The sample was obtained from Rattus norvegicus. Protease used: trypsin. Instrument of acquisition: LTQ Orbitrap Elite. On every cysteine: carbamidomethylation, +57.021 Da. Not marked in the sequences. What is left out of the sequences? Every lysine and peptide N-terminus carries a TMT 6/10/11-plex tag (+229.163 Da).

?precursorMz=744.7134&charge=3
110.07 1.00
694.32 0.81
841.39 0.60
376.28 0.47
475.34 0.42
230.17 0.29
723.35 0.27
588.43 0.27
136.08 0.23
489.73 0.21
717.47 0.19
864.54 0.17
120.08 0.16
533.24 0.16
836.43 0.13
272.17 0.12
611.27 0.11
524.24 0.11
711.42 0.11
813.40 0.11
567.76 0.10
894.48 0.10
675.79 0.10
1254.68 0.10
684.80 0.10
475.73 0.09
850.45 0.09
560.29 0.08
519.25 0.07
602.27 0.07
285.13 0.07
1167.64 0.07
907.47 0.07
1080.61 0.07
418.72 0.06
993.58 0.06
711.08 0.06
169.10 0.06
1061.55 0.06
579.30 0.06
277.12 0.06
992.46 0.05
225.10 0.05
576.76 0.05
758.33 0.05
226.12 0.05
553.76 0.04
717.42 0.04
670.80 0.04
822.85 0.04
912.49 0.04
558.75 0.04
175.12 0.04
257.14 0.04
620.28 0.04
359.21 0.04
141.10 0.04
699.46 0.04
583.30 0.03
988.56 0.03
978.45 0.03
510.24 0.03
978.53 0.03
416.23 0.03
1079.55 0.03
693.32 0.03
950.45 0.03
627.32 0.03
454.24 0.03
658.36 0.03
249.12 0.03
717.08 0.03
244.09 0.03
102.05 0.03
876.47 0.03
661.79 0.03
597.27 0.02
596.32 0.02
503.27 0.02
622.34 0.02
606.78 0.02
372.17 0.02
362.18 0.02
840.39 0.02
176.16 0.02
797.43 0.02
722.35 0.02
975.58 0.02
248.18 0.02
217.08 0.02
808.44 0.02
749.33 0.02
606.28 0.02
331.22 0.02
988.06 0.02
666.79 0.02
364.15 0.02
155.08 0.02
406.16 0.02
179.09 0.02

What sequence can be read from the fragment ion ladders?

Precursor at m/z 744.7134 and 3+, hence neutral mass 2231.118 Da.

Stepping through the y ions from the C-terminus, beginning from water plus a proton (19.018):
y1 376.28: +357.26 = K(+229.16)
y2 475.34: +99.06 = V
y3 588.43: +113.09 = L/I
y4 717.47: +129.04 = E
y5 864.54: +147.07 = F
y6 993.58: +129.04 = E
y7 1080.61: +87.03 = S
y8 1167.64: +87.03 = S
y9 1254.68: +87.04 = S
Last y -> MH+ (whole peptide): 977.45 = a stretch that the mass alone does not identify

Reading from the N-terminal end, the b series starts at a proton (1.007):
b1 359.21: +358.20 = E with the terminal +229.16
b2 416.23: +57.02 = G
b3 579.30: +163.07 = Y
b4 694.32: +115.02 = D
b5 841.39: +147.07 = F
b6 978.45: +137.06 = H

Sequence matched: EGYDFHSSSEFEIVK (theoretical mass 2231.115 Da). The masses do not tell L from I, so that choice is not read from the ladders.

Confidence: high
Marked peaks:
- 102.05: E immonium
- 110.07: H immonium
- 120.08: F immonium
- 136.08: Y immonium
- 217.08: int. SE
- 225.10: int. HS
- 230.17: cleaved tag
- 249.12: int. EF-CO
- 257.14: int. FH-CO
- 277.12: int. EF
- 285.13: int. FH
- 331.22: a1+
- 359.21: b1+
- 364.15: int. SEF
- 372.17: int. FHS
- 376.28: y1+
- 406.16: int. EFE
- 416.23: b2+
- 475.34: y2+
- 489.73: b6++
- 519.25: int. EFEI
- 524.24: b7-H2O++
- 533.24: b7++
- 567.76: b8-H2O++
- 576.76: b8++
- 579.30: b3+
- 588.43: y3+
- 611.27: b9-H2O++
- 620.28: b9++
- 675.79: b10-H2O++
- 684.80: b10++
- 694.32: b4+
- 699.46: y4-H2O+
- 717.47: y4+
- 749.33: b11-H2O++
- 758.33: b11++
- 813.40: a5+
- 822.85: b12++
- 841.39: b5+
- 864.54: y5+
- 950.45: a6+
- 975.58: y6-H2O+
- 978.45: b6+
- 993.58: y6+
- 1080.61: y7+
- 1167.64: y8+
- 1254.68: y9+